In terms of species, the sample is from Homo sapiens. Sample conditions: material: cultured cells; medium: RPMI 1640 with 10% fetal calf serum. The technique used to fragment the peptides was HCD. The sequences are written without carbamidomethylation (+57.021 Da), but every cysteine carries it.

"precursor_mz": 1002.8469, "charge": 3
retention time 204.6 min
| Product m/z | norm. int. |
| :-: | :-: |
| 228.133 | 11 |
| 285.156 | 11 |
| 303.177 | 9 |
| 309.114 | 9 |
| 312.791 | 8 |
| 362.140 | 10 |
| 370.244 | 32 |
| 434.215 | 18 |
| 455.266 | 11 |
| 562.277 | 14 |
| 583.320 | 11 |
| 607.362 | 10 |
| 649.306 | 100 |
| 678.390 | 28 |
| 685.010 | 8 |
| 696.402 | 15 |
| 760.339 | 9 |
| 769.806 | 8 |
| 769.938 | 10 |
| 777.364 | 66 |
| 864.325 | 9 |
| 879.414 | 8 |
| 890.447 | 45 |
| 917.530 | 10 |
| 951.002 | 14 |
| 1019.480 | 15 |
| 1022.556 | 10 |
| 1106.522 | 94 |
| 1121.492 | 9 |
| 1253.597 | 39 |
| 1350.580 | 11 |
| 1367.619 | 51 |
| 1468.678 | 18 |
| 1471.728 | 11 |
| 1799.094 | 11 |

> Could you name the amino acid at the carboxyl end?
Arginine, symbol R.

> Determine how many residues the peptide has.
It has 30 residues.

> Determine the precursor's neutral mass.
Subtract 1.00728 from the m/z and multiply the result by 3: 3005.519 Da.

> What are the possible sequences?
GLGGLGGLAGLSSLGLNTTNFSELQSQMQR
Probability correct: 99%

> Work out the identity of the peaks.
[(303.177, "y2"), (434.215, "y3"), (562.277, "y4"), (649.306, "y5"), (777.364, "y6"), (890.447, "y7"), (1019.480, "y8"), (1106.522, "y9"), (1253.597, "y10"), (1367.619, "y11"), (1468.678, "y12"), (228.133, "b3"), (285.156, "b4"), (455.266, "b6"), (696.402, "b9"), (760.339, "y6-NH3"), (607.362, "b8-H2O"), (678.390, "b9-H2O"), (1022.556, "b13-H2O")]